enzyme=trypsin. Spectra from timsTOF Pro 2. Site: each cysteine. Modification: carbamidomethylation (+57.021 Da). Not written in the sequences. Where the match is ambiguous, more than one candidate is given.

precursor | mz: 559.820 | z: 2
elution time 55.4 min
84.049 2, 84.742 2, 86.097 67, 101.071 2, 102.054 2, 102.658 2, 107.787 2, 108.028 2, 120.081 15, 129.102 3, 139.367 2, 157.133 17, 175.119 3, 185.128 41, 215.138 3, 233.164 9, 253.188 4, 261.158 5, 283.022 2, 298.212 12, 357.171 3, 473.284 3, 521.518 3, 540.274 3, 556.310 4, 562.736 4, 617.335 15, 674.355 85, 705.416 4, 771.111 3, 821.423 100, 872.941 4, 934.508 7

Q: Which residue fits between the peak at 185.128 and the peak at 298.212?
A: A difference of 113.084 is observed; it matches leucine or isoleucine (L/I), residue mass 113.084.

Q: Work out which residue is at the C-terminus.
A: R, arginine.

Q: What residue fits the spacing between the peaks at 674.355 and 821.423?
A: Spacing 147.068 -> phenylalanine (F), residue mass 147.068.

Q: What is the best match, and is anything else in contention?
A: ALIFGGSGALGR
Estimated confidence: 99%

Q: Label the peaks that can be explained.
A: {"86.097": "imm L/I", "120.081": "imm F", "157.133": "a2", "175.119": "y1", "185.128": "b2", "233.164": "internal-IF-CO", "261.158": "internal-IF", "298.212": "b3", "473.284": "y5", "617.335": "y7", "674.355": "y8", "821.423": "y9", "934.508": "y10"}

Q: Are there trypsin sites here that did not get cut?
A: No site was missed.

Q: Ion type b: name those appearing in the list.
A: b2 and b3.